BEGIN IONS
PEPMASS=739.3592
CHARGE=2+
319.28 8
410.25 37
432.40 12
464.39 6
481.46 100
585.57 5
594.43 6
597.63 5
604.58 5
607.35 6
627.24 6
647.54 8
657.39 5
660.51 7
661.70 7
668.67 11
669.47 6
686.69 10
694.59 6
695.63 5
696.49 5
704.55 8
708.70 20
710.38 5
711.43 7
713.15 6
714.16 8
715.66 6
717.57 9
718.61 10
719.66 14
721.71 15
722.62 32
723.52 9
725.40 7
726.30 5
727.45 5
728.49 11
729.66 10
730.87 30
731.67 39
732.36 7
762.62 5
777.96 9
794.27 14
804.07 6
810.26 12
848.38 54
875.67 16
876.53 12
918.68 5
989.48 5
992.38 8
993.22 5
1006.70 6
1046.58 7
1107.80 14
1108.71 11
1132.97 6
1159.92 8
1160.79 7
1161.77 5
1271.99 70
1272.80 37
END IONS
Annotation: 319.28 y3 +GSR, 432.40 y4 +L, 647.54 y6 +SQ, 875.67 y8 +NN, 1006.70 y9 +M, 1107.80 y10 +T, 668.67 y12²⁺ +VE, 717.57 b7, 918.68 b9 +NS, 1046.58 b10 +Q, 1159.92 b11 +L, 585.57 b6-H2O, 1108.71 y10 isotope
Assignment: AAVETMNNSQLGSR - very likely
Modified residues: none; Formula: C58H100N20O23S; Matched intensity: 14%; Cleavages seen: 9 of 13; Neutral mass: 1476.704 Da; Stretches of unproven order: V3-E4, G12-R14

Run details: Sample origin: Selaginella moellendorffii. Sample conditions: run type: fraction series; material: green tissue; extract: native protein extract, size exclusion chromatography; fraction: SEC fraction 26. The peptides result from digestion with trypsin. Note that the instrument was Orbitrap Fusion Lumos. Expect fragment mass errors of up to 0.5 m/z.